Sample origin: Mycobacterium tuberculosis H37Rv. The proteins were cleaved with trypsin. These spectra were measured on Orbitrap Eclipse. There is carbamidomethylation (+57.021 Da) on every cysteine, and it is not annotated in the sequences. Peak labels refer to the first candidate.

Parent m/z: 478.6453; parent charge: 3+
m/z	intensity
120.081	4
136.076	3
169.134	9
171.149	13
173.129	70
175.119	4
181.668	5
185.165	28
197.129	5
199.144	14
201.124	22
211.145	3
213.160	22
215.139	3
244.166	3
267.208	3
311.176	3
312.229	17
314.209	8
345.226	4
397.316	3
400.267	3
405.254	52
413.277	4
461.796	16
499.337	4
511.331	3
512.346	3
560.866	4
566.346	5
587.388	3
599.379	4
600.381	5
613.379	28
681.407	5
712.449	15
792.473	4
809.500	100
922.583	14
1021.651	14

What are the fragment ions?
y2 +PK (244.166); y3 +R (400.267); y4 +V (499.337); y5 +N (613.379); y6 +V (712.449); y7 +P (809.500); y7(2+) (405.254); y8 +L (922.583); y8(2+) (461.796); y9 +V (1021.651); y9(2+) (511.331); y10(2+) +V (560.866); b2 +SL (201.124); b3 +I (314.209); b4 +V (413.277); b5 +V (512.346); y7-NH3 (792.473); a2 (173.129); internal-PV-CO (169.134); internal-VV-CO (171.149); internal-IV-CO (185.165); internal-PV (197.129); internal-VV (199.144); internal-LP (211.145); internal-IV (213.160); internal-IVV (312.229); internal-PVNVR (566.346)

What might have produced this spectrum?
SLIVVLPVNVRPK
Match probability: 99%